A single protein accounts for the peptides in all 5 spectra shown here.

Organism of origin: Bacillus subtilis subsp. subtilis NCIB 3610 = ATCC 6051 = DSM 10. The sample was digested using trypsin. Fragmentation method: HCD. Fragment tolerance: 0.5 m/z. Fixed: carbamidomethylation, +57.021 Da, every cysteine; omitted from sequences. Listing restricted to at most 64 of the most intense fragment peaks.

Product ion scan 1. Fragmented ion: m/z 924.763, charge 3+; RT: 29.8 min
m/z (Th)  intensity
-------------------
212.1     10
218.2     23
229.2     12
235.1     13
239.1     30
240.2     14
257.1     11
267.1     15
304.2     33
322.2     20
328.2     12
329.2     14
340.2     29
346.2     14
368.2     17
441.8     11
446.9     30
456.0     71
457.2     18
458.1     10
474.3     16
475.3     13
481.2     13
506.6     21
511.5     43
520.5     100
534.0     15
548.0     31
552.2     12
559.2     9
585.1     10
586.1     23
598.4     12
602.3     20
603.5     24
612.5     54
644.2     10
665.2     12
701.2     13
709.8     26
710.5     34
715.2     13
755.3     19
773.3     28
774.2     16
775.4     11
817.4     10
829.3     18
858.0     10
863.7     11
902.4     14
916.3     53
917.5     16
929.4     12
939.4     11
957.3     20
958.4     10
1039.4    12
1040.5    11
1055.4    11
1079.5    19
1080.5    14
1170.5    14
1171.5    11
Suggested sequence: SPHTEIYEHEMPGGQYSNLQQQAK
Conf.: 0.99
Lower-ranked matches: none found
What each peak is:
ion	m/z
y2	218.2
y3	346.2
y4	474.3
y5	602.3
y6	715.2
y7	829.3
y8	916.3
y9	1079.5
y13++	709.8
b3	322.2
b4++	212.1
b5	552.2
b6	665.2
b8	957.3
b9++	548.0
b10++	612.5
y3-H2O	328.2
y3-NH3	329.2
b3-H2O	304.2
b8-H2O	939.4
b8 13C	958.4
y9 13C	1080.5

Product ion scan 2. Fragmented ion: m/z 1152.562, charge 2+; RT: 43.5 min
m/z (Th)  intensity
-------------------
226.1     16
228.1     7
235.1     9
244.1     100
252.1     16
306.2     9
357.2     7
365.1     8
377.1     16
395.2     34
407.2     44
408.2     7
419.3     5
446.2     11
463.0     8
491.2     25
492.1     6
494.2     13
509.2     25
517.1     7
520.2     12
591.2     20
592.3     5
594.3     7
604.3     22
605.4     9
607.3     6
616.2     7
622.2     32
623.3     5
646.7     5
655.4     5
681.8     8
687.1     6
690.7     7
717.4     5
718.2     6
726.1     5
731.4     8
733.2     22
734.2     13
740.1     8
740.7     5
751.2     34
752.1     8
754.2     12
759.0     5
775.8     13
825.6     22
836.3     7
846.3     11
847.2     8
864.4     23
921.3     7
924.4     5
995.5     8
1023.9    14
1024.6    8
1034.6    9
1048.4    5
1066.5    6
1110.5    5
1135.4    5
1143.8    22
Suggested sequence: EQHNLEISDQDAVAYALYPK
Conf.: 0.99
Lower-ranked matches: none found
What each peak is:
ion	m/z
y2	244.1
y3	407.2
y4	520.2
y5	591.2
y6	754.2
y7	825.6
y8	924.4
y9	995.5
y10	1110.5
y18++	1023.9
b3	395.2
b4	509.2
b5	622.2
b6	751.2
b7	864.4
b9	1066.5
b14++	775.8
y2-H2O	226.1
b3-H2O	377.1
b4-H2O	491.2
b5-H2O	604.3
b6-H2O	733.2
b7-H2O	846.3
b9-H2O	1048.4
a5	594.3
a7	836.3
p-H2O++	1143.8
y3 13C	408.2
y5 13C	592.3
b5 13C	623.3
b6 13C	752.1

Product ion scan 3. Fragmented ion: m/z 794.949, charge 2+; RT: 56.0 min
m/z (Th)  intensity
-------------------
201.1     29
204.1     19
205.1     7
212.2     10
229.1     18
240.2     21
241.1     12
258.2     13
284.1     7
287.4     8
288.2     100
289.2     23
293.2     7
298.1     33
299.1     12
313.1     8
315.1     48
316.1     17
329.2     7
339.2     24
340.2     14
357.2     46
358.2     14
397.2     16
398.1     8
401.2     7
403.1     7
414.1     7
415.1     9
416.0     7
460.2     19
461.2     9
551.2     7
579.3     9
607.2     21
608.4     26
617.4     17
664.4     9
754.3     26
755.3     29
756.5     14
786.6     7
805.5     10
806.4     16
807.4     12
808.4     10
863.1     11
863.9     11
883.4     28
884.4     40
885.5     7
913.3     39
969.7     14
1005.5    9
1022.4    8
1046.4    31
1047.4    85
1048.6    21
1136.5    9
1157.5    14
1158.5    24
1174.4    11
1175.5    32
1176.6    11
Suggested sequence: KEVPNTLFQMLLR
Conf.: 0.99
Lower-ranked matches: none found
What each peak is:
ion	m/z
y2	288.2
y3	401.2
b2	258.2
b3	357.2
b2-H2O	240.2
b3-H2O	339.2
b5-NH3	551.2
a3	329.2
b3 13C	358.2

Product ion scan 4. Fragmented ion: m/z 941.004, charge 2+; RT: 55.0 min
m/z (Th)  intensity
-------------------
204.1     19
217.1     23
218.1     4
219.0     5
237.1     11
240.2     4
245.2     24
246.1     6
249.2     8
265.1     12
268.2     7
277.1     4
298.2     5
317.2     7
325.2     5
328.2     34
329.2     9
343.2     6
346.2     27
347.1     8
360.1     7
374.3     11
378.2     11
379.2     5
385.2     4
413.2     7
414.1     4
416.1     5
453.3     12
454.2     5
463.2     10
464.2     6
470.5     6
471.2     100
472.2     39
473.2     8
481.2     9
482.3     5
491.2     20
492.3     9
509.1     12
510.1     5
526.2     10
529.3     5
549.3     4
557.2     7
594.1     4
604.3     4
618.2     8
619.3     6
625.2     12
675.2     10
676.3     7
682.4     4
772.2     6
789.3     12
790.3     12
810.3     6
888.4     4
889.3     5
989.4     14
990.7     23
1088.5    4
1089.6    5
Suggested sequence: MLTYIGNVTVNGFPGIGK
Conf.: 0.99
Lower-ranked matches: none found
What each peak is:
ion	m/z
y2	204.1
y3	317.2
y4	374.3
y5	471.2
y6	618.2
y7	675.2
y8	789.3
y9	888.4
y10	989.4
y11	1088.5
b2	245.2
b3	346.2
b4	509.1
y5-H2O	453.3
b3-H2O	328.2
b4-H2O	491.2
b5-H2O	604.3
a2	217.1
a4	481.2
a5	594.1
y5 13C	472.2
b4 13C	510.1

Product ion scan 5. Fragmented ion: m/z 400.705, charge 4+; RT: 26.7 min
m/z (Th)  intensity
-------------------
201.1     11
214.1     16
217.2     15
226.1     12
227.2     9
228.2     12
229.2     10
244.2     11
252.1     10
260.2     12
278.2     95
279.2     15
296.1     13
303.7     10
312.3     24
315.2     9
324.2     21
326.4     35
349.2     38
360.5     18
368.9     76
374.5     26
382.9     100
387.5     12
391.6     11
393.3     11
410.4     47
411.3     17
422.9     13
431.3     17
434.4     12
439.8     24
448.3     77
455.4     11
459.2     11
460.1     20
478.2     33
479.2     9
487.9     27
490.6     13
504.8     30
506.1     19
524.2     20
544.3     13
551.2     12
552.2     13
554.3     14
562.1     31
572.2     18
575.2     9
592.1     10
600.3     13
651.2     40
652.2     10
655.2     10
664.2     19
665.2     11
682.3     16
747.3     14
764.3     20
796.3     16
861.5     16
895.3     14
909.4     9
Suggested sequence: VNKGDHLMINEAMK
Conf.: 0.99
Lower-ranked matches: none found
What each peak is:
ion	m/z
y2	278.2
y3	349.2
y4	478.2
y5	592.1
b2	214.1
b6	651.2
b6++	326.4
b7	764.3
b7++	382.9
b8	895.3
b8++	448.3
b9++	504.8
b10++	562.1
b3-H2O	324.2
y4 13C	479.2
b6 13C	652.2

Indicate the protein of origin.
Pyruvate carboxylase (pyc, Q9KWU4).

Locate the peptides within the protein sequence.
MLTYIGNVTVNGFPGIGK (471-488), KEVPNTLFQMLLR (603-615), SPHTEIYEHEMPGGQYSNLQQQAK (824-847), EQHNLEISDQDAVAYALYPK (964-983), VNKGDHLMINEAMK (1099-1112).

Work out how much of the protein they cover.
The coverage comes to 89 of 1148 residues, or 8%.